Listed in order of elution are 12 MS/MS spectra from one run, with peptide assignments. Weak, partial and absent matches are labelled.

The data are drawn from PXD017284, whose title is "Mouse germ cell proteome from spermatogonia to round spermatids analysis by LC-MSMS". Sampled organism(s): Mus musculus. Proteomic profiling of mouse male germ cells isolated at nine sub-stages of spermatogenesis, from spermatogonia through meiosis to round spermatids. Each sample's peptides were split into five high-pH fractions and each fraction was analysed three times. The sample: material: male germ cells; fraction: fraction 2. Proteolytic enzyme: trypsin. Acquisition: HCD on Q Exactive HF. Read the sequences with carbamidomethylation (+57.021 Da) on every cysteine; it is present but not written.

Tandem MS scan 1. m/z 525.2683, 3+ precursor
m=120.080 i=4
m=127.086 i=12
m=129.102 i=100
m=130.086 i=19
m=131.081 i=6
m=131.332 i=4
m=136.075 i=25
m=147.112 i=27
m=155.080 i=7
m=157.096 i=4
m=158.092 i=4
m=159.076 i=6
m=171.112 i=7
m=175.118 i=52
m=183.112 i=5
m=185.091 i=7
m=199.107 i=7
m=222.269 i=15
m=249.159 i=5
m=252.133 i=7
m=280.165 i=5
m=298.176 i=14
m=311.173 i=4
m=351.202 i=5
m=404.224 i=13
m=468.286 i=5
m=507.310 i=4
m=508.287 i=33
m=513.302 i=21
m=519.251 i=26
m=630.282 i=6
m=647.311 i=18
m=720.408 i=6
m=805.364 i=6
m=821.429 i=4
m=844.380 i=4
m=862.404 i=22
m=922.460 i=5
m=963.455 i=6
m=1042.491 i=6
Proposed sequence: KSPSLPTGGTQDQTR via the M+1 peak
P(correct): 99%
Matched intensity: 39%; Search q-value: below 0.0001; From protein: Protein Shroom4 (Shroom4, Q1W617); Position in protein: 459-473
Ions assigned: y1 = 175.12; y4 = 519.25; y8 = 862.40; b5 = 513.30; y5 = 647.31; PSL internal = 298.18; y3 = 404.22; b2-NH3 = 199.11; y5-NH3 = 630.28; y10-H2O = 1042.49; y9 = 963.46; PSL-H2O internal = 280.17; y8-H2O = 844.38; y1-NH3 = 158.09; b3++ = 157.10

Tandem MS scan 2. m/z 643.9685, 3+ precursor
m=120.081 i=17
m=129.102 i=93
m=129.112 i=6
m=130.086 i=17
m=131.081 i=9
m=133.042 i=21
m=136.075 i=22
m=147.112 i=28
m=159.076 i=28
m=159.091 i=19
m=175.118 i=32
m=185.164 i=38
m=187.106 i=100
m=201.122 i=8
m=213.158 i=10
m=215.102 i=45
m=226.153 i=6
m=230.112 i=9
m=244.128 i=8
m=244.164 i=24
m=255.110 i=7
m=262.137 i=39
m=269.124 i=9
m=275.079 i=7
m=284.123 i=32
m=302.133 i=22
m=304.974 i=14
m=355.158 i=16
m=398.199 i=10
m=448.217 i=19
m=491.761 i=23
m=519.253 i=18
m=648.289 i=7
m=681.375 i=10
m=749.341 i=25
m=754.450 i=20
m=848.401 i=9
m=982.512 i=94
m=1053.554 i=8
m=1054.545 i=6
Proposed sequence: DVSAACGGSAAPGFHQQLR via the M+1 peak
P(correct): 90%
Matched intensity: 51%; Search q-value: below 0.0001; From protein: Histone acetyltransferase KAT6A (Kat6a, Q8BZ21); Position in protein: 130-148
Ions assigned: a2 = 187.11; y8 = 982.51; b2 = 215.10; b3-H2O = 284.12; y1 = 175.12; SA internal = 159.08; y8++ = 491.76; b3 = 302.13; immonium C(cam) = 133.04; immonium F = 120.08; b4-H2O = 355.16; y5 = 681.38; SAA internal = 230.11; SA-CO internal = 131.08; y9 = 1053.55; CGG internal = 275.08; immonium R = 129.11

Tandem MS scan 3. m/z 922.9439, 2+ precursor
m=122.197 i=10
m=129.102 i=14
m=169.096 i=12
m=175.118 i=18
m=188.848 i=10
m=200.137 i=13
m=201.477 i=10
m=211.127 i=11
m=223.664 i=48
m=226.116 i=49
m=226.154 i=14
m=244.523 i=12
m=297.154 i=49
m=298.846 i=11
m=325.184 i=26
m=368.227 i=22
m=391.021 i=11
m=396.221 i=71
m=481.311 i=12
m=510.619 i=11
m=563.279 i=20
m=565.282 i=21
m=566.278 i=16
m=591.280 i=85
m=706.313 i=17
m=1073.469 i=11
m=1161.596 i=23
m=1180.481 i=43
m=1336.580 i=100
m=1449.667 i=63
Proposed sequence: APQVIGVMQSQN(deam)SSAGNR
P(correct): 85%
Precursor error: -6.2 ppm; Matched intensity: 67%; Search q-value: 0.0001; From protein: Cleavage and polyadenylation specificity factor subunit 4 (Cpsf4, Q8BQZ5); Position in protein: 160-177
Ions assigned: y13 = 1336.58; y6 = 591.28; b4 = 396.22; y14 = 1449.67; PQ internal = 226.12; b3 = 297.15; y11 = 1180.48; PQV internal = 325.18; a4 = 368.23; y1 = 175.12; y7 = 706.31; b2 = 169.10

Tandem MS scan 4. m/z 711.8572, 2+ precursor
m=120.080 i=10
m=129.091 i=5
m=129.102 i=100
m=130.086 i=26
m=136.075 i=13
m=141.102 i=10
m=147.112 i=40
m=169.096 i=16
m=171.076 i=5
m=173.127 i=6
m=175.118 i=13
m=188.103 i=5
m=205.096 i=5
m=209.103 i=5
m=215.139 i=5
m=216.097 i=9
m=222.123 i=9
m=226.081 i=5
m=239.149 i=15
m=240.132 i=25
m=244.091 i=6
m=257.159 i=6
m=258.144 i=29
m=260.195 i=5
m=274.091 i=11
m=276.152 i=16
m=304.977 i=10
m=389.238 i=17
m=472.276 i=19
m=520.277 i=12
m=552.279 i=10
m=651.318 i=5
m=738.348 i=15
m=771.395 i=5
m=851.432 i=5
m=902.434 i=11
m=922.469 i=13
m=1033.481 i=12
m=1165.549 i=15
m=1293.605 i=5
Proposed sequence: KQNEALSMMLEK via the M+1 peak
P(correct): 99%
Matched intensity: 71%; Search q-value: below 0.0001; From protein: CDK5 regulatory subunit-associated protein 2 (Cdk5rap2, Q8K389); Position in protein: 1464-1475
Ions assigned: y1-H2O = 129.10; y1 = 147.11; y2-H2O = 258.14; y1-NH3 = 130.09; b2-NH3 = 240.13; y3 = 389.24; y2 = 276.15; y6 = 738.35; y10 = 1165.55; b2-H2O = 239.15; y8 = 922.47; b9 = 1033.48; y4 = 520.28; b8 = 902.43; NE-CO internal = 216.10; b2 = 257.16; NE internal = 244.09; y7 = 851.43; y11 = 1293.61; b7 = 771.40; NE-H2O internal = 226.08; y5 = 651.32

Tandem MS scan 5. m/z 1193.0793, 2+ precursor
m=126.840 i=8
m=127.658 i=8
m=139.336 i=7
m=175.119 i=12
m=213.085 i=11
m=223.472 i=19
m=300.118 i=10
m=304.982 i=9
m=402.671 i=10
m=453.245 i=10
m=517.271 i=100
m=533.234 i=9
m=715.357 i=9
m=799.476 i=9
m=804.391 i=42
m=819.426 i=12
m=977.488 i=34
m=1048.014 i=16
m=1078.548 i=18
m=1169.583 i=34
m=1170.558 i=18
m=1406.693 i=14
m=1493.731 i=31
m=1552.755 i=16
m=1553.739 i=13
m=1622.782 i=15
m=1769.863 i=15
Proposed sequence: TTSPDLFESQSLTSASSKPSSAR via the M+1 peak
P(correct): 90%
Matched intensity: 54%; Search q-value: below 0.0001; From protein: Epsin-2 (Epn2, Q8CHU3); Position in protein: 441-463
Ions assigned: y5 = 517.27; y10 = 977.49; y15 = 1493.73; y11 = 1078.55; y20++ = 1048.01; y17 = 1769.86; y16 = 1622.78; y8 = 819.43; y1 = 175.12; PD internal = 213.09; SPD internal = 300.12

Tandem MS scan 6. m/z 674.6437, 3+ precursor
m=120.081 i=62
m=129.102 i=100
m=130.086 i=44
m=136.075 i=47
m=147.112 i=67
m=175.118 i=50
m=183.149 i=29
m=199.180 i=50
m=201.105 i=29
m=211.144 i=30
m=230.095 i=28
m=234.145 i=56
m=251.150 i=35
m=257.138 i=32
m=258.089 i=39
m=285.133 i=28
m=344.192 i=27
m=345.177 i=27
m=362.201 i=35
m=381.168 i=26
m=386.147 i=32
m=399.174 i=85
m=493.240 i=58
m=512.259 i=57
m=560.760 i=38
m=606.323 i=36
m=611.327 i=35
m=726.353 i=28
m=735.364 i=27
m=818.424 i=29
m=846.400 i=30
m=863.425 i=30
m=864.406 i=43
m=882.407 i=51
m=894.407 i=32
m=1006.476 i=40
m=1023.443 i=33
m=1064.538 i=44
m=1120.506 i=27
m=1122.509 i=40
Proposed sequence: NFHLVDSSPCQEIMQSK via the M+2 peak
P(correct): 99%
Matched intensity: 70%; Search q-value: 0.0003; From protein: Serine/threonine-protein kinase greatwall (Mastl, Q8C0P0); Position in protein: 435-451
Ions assigned: y1-H2O = 129.10; b3 = 399.17; y1 = 147.11; immonium F = 120.08; y4 = 493.24; b4 = 512.26; y2 = 234.15; b8-H2O = 882.41; y1-NH3 = 130.09; PC internal = 258.09; y9++ = 560.76; y5 = 606.32; y3 = 362.20; HL internal = 251.15; b5 = 611.33; PCQ internal = 386.15; FH-CO internal = 257.14; y7 = 863.43; y7-NH3 = 846.40; b6 = 726.35; FH internal = 285.13; PC-CO internal = 230.10; y3-NH3 = 345.18; y3-H2O = 344.19; y9 = 1120.51; y6 = 735.36; b3-H2O = 381.17

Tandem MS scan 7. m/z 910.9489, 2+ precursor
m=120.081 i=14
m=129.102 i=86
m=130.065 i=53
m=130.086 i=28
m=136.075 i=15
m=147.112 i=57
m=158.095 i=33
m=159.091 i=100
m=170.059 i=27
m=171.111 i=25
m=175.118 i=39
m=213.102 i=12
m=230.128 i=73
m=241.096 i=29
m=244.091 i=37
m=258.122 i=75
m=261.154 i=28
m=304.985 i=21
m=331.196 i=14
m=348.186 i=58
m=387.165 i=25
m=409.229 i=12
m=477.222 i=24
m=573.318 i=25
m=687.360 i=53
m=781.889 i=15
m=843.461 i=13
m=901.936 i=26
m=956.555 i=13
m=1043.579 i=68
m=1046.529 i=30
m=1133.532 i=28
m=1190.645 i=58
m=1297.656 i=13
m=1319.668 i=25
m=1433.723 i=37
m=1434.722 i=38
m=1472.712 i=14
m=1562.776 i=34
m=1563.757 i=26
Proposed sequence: WAENEFSLRPIESNK via the M+1 peak
P(correct): 99%
Matched intensity: 72%; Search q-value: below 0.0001; From protein: Transcription factor ETV6 (Etv6, P97360); Position in protein: 73-87
Ions assigned: immonium W = 159.09; y1-H2O = 129.10; b2 = 258.12; a2 = 230.13; y9 = 1043.58; y10 = 1190.65; y3 = 348.19; y1 = 147.11; y6 = 687.36; y12 iso1 = 1434.72; EN internal = 244.09; y12 = 1433.72; y13 = 1562.78; y2 = 261.15; b9 = 1133.53; y1-NH3 = 130.09; p-NH3++ = 901.94; b3 = 387.17; y4 = 477.22; y13++ = 781.89; b12 = 1472.71; immonium F = 120.08; y7 = 843.46; y8 = 956.56

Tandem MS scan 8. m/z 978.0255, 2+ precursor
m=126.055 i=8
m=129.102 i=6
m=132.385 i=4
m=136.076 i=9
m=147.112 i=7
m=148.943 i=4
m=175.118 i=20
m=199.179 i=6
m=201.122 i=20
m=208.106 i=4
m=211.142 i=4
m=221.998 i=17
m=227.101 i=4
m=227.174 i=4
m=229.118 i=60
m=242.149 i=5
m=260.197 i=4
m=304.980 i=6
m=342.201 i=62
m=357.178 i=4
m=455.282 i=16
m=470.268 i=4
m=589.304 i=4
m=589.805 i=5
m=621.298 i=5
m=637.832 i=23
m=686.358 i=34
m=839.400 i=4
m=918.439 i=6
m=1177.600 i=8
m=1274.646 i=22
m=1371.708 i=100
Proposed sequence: DLLLQPPPQLGHAGAEAAR via the M+1 peak
P(correct): 90%
Matched intensity: 81%; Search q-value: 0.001; From protein: Interferon regulatory factor 2-binding protein 2 (Irf2bp2, E9Q1P8); Position in protein: 89-107
Ions assigned: y14 = 1371.71; b3 = 342.20; b2 = 229.12; y14++ = 686.36; y13++ = 637.83; y13 = 1274.65; y1 = 175.12; a2 = 201.12; b4 = 455.28; y12 = 1177.60; LL-CO internal = 199.18; y12++ iso1 = 589.81; LQ internal = 242.15; LL internal = 227.17; y12++ = 589.30; y9 = 839.40

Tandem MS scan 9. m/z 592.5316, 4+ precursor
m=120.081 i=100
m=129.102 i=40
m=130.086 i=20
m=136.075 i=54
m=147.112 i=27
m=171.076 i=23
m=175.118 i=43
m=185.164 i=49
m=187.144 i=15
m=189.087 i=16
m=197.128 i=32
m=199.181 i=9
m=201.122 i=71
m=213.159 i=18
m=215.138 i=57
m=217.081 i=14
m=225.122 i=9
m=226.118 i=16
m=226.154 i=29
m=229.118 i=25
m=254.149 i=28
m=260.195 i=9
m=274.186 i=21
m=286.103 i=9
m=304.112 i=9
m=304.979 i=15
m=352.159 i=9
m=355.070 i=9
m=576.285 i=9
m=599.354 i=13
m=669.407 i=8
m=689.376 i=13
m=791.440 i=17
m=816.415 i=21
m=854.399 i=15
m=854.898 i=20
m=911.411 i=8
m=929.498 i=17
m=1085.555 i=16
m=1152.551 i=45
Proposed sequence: ELSTDIDGFVHPGHGDLSGWAR via the M+1 peak
P(correct): 60%
Ions assigned: immonium F = 120.08; a2 = 215.14; y11 = 1152.55; y1 = 175.12; y16++ iso1 = 854.90; y16++ = 854.40; y6 = 689.38; y5 = 576.29; b2-H2O = 225.12; STD-H2O internal = 286.10; STD internal = 304.11

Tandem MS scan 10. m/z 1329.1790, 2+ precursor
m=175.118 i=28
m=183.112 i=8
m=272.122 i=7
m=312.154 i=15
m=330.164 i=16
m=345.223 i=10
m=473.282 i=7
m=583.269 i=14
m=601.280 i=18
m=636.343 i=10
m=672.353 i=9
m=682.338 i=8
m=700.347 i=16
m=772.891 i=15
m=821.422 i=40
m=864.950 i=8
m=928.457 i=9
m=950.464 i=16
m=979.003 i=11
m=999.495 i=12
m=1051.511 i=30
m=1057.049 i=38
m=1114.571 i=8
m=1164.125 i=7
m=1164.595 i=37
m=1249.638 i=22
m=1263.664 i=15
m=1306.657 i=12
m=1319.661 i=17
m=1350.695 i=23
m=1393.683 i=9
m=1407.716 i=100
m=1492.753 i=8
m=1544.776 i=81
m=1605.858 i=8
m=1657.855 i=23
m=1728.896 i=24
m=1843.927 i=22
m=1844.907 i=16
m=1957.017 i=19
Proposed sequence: VTEVDGVLDALHGSVLTEGQYQAVR via the M+1 peak
P(correct): 99%
Matched intensity: 96%; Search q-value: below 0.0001; From protein: Apoptosis-associated speck-like protein containing a CARD (Pycard, Q9EPB4); Position in protein: 124-148
Ions assigned: y13 = 1407.72; y14 = 1544.78; y7 = 821.42; y20++ = 1057.05; y10 = 1164.60; y9 = 1051.51; y1 = 175.12; y16 = 1728.90; y15 = 1657.86; y12 = 1350.70; b12 = 1249.64; y17 = 1843.93; y18 = 1957.02; b6 = 601.28; p-H2O++ = 1319.66; b3 = 330.16; b7 = 700.35; y8 = 950.46; b3-H2O = 312.15; y11 = 1263.66; y14++ = 772.89; b6-H2O = 583.27; b10 = 999.50; b13 = 1306.66; y18++ = 979.00; y3 = 345.22; y5 = 636.34; b9 = 928.46; a7 = 672.35; b14 = 1393.68; y21++ = 1114.57; y16++ = 864.95; b15 = 1492.75; b2-H2O = 183.11; b7-H2O = 682.34; y4 = 473.28; VDG internal = 272.12

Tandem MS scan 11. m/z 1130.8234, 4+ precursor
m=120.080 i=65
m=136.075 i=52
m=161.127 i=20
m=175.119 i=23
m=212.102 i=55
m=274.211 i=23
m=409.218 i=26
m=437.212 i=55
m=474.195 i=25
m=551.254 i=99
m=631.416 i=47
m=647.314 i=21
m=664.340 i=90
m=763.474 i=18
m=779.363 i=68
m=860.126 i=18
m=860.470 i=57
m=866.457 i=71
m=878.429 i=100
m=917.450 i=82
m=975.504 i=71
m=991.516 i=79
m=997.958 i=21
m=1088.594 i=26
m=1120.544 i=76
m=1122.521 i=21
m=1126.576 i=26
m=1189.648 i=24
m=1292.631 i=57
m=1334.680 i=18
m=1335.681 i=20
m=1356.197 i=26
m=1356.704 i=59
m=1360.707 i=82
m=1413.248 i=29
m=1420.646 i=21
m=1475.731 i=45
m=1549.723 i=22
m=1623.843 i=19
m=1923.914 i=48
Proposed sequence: NLLEM(ox)TFECQNLGKLTTVQIGHDNSGLLAKWLVDCVMVR via the M+1 peak
P(correct): 50%
Ions assigned: y7 = 878.43; y5 = 664.34; y8 = 991.52; y6 = 779.36; immonium F = 120.08; y24++ = 1356.70; y25++ = 1413.25; y1 = 175.12; y5-NH3 = 647.31

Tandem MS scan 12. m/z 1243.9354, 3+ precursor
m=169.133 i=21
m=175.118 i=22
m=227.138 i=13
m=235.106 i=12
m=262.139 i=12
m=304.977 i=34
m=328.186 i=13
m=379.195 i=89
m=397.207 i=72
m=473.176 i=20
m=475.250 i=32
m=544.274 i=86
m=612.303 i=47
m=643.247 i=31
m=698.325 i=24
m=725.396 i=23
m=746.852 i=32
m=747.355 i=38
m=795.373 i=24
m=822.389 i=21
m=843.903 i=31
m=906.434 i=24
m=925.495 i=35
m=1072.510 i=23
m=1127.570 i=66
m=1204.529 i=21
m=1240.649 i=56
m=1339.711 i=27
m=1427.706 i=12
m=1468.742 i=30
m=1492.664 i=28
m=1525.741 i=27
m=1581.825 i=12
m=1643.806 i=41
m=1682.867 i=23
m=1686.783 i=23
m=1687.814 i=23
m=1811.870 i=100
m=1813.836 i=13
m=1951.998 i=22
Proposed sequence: TSMGNTSPVGIGGEQEGSSPTATLEVLSDSLLHNVDK via the M+2 peak
P(correct): 80%
Other candidates: TSMGNTSPVGIGGEQ(deam)EGSSPTATLEVLSDSLLHNVDK via the M+1 peak (prob. 10%)
From protein: A-kinase anchor protein 13 (Akap13, E9Q394); Position in protein: 850-886
Ions assigned for the first candidate: y10 = 1127.57; y11 = 1240.65; y5 = 612.30; y8 = 925.50; y4 = 475.25; y13 = 1468.74; y12 = 1339.71; y6 = 725.40; y15 = 1682.87; y18 = 1952.00; b5-H2O = 473.18; y36++ = 1813.84; y14 = 1581.83; y2 = 262.14